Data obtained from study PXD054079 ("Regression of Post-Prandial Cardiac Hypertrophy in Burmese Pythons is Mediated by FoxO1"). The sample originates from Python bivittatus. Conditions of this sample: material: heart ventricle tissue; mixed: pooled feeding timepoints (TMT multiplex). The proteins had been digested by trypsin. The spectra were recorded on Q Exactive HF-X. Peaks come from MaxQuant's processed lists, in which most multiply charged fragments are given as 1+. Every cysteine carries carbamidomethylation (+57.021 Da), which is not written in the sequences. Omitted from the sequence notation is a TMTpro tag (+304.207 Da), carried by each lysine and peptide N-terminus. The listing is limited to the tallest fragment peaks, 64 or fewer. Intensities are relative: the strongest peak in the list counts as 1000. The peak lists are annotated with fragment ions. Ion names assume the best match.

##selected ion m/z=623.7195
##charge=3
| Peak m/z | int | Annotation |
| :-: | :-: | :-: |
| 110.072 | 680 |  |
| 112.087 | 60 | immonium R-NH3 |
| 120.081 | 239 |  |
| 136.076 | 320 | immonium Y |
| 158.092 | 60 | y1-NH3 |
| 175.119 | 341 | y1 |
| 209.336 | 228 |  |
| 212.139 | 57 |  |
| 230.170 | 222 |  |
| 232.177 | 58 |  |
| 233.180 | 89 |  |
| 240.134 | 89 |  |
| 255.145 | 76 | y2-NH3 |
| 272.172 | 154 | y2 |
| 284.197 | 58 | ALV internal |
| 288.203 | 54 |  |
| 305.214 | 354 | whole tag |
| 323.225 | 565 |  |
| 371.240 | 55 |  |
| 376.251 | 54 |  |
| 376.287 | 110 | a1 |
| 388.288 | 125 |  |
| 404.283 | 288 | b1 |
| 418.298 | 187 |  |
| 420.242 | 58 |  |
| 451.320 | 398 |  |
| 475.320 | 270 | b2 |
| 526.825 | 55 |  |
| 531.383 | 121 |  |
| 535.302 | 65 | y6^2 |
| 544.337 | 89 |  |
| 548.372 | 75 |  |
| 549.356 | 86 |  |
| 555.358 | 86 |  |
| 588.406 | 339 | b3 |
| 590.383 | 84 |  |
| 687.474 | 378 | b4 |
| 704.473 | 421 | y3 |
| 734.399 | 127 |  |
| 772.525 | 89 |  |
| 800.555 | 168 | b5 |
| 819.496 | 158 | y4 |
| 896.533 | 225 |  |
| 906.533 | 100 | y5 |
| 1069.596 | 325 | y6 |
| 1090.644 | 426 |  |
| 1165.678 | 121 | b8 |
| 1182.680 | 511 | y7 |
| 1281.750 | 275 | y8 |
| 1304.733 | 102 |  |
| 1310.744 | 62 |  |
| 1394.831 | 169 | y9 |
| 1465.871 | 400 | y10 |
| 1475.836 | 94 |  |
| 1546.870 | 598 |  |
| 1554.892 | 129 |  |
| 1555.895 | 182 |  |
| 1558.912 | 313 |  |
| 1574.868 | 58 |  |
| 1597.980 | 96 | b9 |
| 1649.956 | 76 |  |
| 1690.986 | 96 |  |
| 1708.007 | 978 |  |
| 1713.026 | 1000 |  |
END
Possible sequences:
* VALVLYSDKPR: secure, 99%
Mods: only the fixed ones | Formula: C74[13C]14H147N17[15N]4O22 | Explained intensity: 40% | Bond coverage: 10 of 10 | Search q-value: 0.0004 | Species: Python bivittatus